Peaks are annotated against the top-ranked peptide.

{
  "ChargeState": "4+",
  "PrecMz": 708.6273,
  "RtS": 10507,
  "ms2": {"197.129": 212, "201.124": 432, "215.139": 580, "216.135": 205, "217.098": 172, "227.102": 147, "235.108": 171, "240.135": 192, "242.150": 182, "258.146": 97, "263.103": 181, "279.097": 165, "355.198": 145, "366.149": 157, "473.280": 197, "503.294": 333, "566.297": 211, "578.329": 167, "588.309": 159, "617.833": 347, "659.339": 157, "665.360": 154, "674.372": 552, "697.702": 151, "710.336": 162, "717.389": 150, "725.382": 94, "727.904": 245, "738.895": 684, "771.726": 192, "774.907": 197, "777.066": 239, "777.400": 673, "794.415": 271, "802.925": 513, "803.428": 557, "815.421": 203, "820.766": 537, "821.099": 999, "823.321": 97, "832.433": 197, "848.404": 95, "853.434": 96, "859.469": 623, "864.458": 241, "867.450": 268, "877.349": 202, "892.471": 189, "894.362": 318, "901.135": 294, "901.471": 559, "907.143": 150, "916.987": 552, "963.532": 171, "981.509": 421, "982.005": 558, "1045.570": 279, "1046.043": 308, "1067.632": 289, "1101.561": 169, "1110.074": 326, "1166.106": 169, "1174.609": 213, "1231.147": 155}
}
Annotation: b2-H2O at 197.129, b2 at 215.139, EK-H2O internal at 240.135, LQ internal at 242.150, EK internal at 258.146, y8²⁺ at 503.294, y4 at 566.297, y10²⁺ at 617.833, y5 at 665.360, y11²⁺ at 674.372, b6-NH3 at 725.382, y12²⁺ at 738.895, y13-NH3²⁺ at 794.415, y13²⁺ at 802.925, y13²⁺ isotope at 803.428, y20³⁺ at 821.099, y14²⁺ at 859.469, y15²⁺ at 916.987, y16²⁺ at 981.509, y16²⁺ isotope at 982.005, y18-NH3²⁺ at 1101.561, y18²⁺ at 1110.074, y19²⁺ at 1174.609, y20²⁺ at 1231.147
ID: ITRLQ(+0.98)EKEDLQELNDRLAVYIDR [80%]; else ITR(+0.98)LQEKEDLQELNDRLAVYIDR [15%]
Localization is not certain.
Protein: Prelamin-A/C (LMNA, P02545)
Residues: 26-48
Protein's organism: Homo sapiens

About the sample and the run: Biological source: Homo sapiens. Experimental condition: material: colon mucosa biopsy; clinical group: rheumatoid arthritis, gastrointestinal healthy; method: label-free LC-MS/MS, Q Exactive Plus, positive DDA. The protease here was trypsin. For these spectra the fragmentation method was HCD.